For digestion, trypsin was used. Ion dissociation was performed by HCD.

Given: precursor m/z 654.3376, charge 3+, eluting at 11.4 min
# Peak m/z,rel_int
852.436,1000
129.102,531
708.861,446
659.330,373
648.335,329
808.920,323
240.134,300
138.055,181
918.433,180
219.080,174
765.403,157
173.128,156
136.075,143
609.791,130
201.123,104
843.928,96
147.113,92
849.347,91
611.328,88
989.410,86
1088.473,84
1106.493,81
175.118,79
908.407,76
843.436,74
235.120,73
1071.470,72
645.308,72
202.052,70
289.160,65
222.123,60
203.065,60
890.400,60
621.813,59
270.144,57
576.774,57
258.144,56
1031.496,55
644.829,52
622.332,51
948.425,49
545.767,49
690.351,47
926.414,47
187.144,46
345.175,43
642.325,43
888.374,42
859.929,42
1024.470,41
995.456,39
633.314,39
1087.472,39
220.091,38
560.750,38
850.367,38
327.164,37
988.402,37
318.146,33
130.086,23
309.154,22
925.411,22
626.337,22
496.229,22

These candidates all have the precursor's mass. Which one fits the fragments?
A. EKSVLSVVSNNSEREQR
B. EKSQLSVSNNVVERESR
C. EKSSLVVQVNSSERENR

Answer C: EKSSLVVQVNSSERENR. Matching b and y ions: 9 for A, 6 for B and 12 for C.

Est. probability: 0.99
Explained peaks: 175.118 -> y_1; 289.160 -> y_2; 496.229 -> y_8++; 545.767 -> y_9++; 609.791 -> y_10++; 659.330 -> y_11++; 708.861 -> y_12++; 765.403 -> y_13++; 808.920 -> y_14++; 852.436 -> y_15++; 611.328 -> y_16+++; 258.144 -> b_2; 345.175 -> b_3; 843.436 -> y_15-H2O++; 843.928 -> y_15-NH3++; 240.134 -> b_2-H2O; 327.164 -> b_3-H2O; 648.335 -> precursor-H2O+++; 173.128 -> int. SL-CO; 201.123 -> int. SL